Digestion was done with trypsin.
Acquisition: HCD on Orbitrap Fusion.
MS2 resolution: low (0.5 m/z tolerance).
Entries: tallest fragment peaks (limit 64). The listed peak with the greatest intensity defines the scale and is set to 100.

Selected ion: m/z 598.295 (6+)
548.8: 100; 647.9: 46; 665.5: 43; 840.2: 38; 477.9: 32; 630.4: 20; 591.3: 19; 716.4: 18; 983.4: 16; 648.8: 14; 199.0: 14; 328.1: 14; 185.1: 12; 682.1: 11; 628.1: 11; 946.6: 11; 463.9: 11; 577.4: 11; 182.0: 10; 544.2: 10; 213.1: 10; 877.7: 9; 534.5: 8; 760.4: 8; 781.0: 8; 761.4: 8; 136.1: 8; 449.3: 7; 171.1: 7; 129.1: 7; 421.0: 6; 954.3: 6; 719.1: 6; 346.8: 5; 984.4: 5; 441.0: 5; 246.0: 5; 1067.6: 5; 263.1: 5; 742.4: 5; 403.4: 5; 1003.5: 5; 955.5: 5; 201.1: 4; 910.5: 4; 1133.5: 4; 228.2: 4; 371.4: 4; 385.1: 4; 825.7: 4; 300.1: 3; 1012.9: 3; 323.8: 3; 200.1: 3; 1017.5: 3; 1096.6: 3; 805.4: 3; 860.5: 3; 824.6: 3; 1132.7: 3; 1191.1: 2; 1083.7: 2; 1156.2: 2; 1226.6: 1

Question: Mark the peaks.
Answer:
136.1	imm(Y)
263.1	b2
449.3	b4
477.9	b8++
534.5	b9++
591.3	y10++
647.9	y11++
716.4	y6 or y12++
742.4	b6
781.0	y13++
840.2	y21+++
910.5	y8
954.3	b8
1067.6	b9

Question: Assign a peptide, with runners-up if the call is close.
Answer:
#1 DM(+15.99)GEHRVILPDDVRDFIEHLDRPPGSSYFR, 99%

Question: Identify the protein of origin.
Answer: Rab-like protein 6 (Rabl6, Q5U3K5), residues 179 to 208.

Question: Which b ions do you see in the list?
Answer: b2, b4, b6, b8 and b9.

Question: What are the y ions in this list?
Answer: y8, y10, y11, y13 and y21.